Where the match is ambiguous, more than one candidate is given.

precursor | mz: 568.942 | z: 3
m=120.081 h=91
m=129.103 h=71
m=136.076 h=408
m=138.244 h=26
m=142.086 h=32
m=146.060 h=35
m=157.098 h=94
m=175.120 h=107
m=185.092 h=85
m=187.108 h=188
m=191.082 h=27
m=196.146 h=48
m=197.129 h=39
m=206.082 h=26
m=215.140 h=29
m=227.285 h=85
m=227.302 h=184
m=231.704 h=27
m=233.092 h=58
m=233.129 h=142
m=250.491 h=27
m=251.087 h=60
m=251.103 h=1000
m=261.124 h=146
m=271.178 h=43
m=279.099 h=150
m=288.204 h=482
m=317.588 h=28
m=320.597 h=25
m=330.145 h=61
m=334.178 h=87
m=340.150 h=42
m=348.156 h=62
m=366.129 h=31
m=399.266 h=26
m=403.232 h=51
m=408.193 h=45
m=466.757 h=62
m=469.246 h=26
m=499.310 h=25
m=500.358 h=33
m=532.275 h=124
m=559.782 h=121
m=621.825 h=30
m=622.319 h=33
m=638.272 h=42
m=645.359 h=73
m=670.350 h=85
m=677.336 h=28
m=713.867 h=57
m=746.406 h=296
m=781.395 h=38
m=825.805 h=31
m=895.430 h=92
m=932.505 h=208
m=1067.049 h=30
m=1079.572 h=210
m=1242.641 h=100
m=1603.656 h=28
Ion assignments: 120.08 = imm F | 136.08 = imm Y | 157.10 = int. SP-CO | 175.12 = y1 | 185.09 = int. SP | 197.13 = int. TI-H2O | 215.14 = int. TI | 233.13 = int. PY-CO | 251.10 = a2 | 261.12 = int. PY | 271.18 = y2-NH3 | 279.10 = b2 | 288.20 = y2 | 330.15 = int. YSP-H2O | 334.18 = int. FK[Carboxymethyl] | 348.16 = int. YSP | 366.13 = b3 | 403.23 = y3 | 408.19 = int. PYF | 466.76 = y7++ | 532.28 = y4 | 621.83 = y9++ | 645.36 = y5 | 670.35 = y10++ | 713.87 = y11++ | 746.41 = y6 | 932.51 = y7 | 1079.57 = y8 | 1242.64 = y9
Peptide: DYSPYFK[Carboxymethyl]TIEDLR [moderate]
Neutral mass: 1703.804 Da

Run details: organism=Arabidopsis thaliana. The sample: strain: Col-0; material: seedlings, 7-day-old; extract: streptavidin pull-down of biotinylated proteins, on-bead trypsin digest. Peptides were produced with trypsin as the protease. Recorded with HCD fragmentation (instrument: Orbitrap Exploris 480).